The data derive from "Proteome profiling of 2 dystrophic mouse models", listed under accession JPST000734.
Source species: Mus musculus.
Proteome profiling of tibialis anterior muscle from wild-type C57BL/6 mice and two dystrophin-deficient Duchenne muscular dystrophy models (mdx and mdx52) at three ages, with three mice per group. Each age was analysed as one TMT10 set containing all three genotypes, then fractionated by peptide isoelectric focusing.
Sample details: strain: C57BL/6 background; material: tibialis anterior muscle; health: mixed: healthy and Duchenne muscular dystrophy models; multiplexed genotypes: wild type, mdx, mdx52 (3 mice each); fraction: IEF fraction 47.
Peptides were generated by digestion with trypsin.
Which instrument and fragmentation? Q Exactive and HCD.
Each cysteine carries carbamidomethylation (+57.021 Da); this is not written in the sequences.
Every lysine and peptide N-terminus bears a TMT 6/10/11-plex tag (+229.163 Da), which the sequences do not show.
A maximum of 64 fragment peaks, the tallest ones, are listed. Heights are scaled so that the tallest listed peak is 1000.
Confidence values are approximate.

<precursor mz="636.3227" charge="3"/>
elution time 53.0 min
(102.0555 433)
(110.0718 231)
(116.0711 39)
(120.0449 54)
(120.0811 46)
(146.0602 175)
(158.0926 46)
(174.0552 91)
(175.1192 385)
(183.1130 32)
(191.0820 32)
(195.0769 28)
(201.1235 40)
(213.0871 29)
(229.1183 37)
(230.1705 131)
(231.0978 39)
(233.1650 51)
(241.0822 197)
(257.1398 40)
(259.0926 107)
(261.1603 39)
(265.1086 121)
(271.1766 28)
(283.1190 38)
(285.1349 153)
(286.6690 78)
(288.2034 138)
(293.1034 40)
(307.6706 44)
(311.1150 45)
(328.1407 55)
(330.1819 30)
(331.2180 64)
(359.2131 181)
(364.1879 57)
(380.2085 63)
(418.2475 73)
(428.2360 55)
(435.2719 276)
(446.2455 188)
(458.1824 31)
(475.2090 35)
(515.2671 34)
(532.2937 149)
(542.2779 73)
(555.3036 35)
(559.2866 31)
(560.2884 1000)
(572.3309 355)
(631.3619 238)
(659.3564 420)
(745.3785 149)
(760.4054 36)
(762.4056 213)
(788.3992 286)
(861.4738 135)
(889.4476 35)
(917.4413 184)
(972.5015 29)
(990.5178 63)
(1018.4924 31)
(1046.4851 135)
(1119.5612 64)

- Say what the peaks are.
  175.12: y1 +R, 288.20: y2 +L, 435.27: y3 +F, 572.33: y4 +H, 286.67: y4(2+), 762.41: y5 +W[+3.9949], 861.47: y6 +V, 990.52: y7 +E, 1119.56: y8 +E, 359.21: b1 +E, 446.25: b2 +S, 560.29: b3 +N, 659.36: b4 +V, 788.40: b5 +E, 917.44: b6 +E, 1046.49: b7 +E, 158.09: y1-NH3, 271.18: y2-NH3, 555.30: y4-NH3, 745.38: y5-NH3, 972.50: y7-H2O, 428.24: b2-H2O, 542.28: b3-H2O, 331.22: a1, 418.25: a2, 532.29: a3, 631.36: a4, 760.41: a5, 889.45: a6, 1018.49: a7, 201.12: int. VE-CO, 229.12: int. VE, 231.10: int. EE-CO, 233.17: int. FL-CO, 241.08: int. EE-H2O, 257.14: int. HF-CO, 259.09: int. EE, 261.16: int. FL, 285.13: int. HF, 328.14: int. W[+3.9949]H, 475.21: int. W[+3.9949]HF, 102.06: imm E, 110.07: imm H, 120.08: imm F, 230.17: intact tag

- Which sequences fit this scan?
  ESNVEEEVW[+3.9949]HFLR
Reliability: 90%
Next best: none in contention

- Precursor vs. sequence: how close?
  The error is +2.0 ppm relative to the theoretical m/z of 636.3214.

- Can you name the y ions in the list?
  y1, y2, y3, y4, y5, y6, y7 and y8.

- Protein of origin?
  Inorganic pyrophosphatase 2, mitochondrial (Ppa2, Q91VM9), residues 317 to 329.